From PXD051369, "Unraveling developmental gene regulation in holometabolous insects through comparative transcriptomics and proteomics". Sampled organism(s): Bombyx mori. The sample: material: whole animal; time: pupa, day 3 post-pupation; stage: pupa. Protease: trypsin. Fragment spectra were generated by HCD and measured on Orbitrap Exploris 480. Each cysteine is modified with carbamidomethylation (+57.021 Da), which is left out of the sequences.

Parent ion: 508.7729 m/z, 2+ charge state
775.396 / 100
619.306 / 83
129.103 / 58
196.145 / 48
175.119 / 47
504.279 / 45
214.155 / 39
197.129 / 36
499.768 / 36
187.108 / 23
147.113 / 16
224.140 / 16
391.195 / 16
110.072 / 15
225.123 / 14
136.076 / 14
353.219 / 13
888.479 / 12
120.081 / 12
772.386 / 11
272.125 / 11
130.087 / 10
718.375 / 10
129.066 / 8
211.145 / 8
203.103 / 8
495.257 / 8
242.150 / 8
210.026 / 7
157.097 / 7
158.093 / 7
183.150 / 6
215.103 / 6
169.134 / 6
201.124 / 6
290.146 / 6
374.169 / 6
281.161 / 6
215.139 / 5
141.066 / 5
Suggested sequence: QLGVDLTDR (0.99)
Modified residues: none | Elemental formula: C42H73N13O16 | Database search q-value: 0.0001 | From protein: CLIP domain-containing serine protease (A0A8R2DLP9) | Residues: 304-312 | Residues the ladder does not order: none
Peak identities:
775.396 / 100 "y7+"
619.306 / 83 "y5+"
129.103 / 58 "int. GV-CO"
196.145 / 48 "?"
175.119 / 47 "y1+"
504.279 / 45 "y4+"
214.155 / 39 "a2+"
197.129 / 36 "int. LT-H2O"
499.768 / 36 "precursor-H2O++"
187.108 / 23 "int. VD-CO"
147.113 / 16 "?"
224.140 / 16 "b2-H2O+"
391.195 / 16 "y3+"
110.072 / 15 "?"
225.123 / 14 "b2-NH3+"
136.076 / 14 "?"
353.219 / 13 "?"
888.479 / 12 "y8+"
120.081 / 12 "?"
772.386 / 11 "?"
272.125 / 11 "int. GVD"
130.087 / 10 "?"
718.375 / 10 "y6+"
129.066 / 8 "?"
211.145 / 8 "?"
203.103 / 8 "?"
495.257 / 8 "b5-H2O+"
242.150 / 8 "b2+"
210.026 / 7 "?"
157.097 / 7 "int. GV"
158.093 / 7 "y1-NH3+"
183.150 / 6 "?"
215.103 / 6 "int. VD"
169.134 / 6 "?"
201.124 / 6 "?"
290.146 / 6 "y2+"
374.169 / 6 "y3-NH3+"
281.161 / 6 "b3-H2O+"
215.139 / 5 "int. LT"
141.066 / 5 "?"